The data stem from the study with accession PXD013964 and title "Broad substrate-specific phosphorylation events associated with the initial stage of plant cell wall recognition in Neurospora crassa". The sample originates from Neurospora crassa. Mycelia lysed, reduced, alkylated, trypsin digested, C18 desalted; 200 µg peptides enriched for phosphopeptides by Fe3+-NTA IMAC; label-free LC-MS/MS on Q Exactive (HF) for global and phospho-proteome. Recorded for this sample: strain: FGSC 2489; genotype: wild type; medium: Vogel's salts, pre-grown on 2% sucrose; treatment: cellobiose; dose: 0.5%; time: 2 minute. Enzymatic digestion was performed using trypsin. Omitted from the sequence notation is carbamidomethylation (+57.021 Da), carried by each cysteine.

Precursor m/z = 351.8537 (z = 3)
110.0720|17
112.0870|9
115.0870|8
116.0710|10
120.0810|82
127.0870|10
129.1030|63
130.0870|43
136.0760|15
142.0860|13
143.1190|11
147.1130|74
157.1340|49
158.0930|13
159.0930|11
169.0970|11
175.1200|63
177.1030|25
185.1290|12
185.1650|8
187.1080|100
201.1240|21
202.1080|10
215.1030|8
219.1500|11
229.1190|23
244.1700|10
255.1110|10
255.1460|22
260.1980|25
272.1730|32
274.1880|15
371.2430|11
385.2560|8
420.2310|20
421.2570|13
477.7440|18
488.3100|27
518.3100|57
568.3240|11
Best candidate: VDRDFFVR (confidence 99%)
Calculated mass: 1052.5403 Da; Precursor error: -1.0 ppm; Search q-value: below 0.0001; From protein: Ubiquitin conjugation factor E4 (NCU03357, V5IN07); Residues: 792-799
Peak assignments:
110.0720|17 "n/a"
112.0870|9 "imm(R-17)"
115.0870|8 "n/a"
116.0710|10 "n/a"
120.0810|82 "imm(F)"
127.0870|10 "n/a"
129.1030|63 "n/a"
130.0870|43 "n/a"
136.0760|15 "n/a"
142.0860|13 "n/a"
143.1190|11 "n/a"
147.1130|74 "n/a"
157.1340|49 "n/a"
158.0930|13 "y(1)-17"
159.0930|11 "n/a"
169.0970|11 "n/a"
175.1200|63 "y(1)"
177.1030|25 "b(3)-18^2"
185.1290|12 "n/a"
185.1650|8 "n/a"
187.1080|100 "a(2)"
201.1240|21 "n/a"
202.1080|10 "n/a"
215.1030|8 "b(2)"
219.1500|11 "n/a"
229.1190|23 "n/a"
244.1700|10 "n/a"
255.1110|10 "n/a"
255.1460|22 "n/a"
260.1980|25 "n/a"
272.1730|32 "n/a"
274.1880|15 "y(2)"
371.2430|11 "n/a"
385.2560|8 "n/a"
420.2310|20 "y(6)^2"
421.2570|13 "y(3)"
477.7440|18 "y(7)^2"
488.3100|27 "n/a"
518.3100|57 "n/a"
568.3240|11 "y(4)"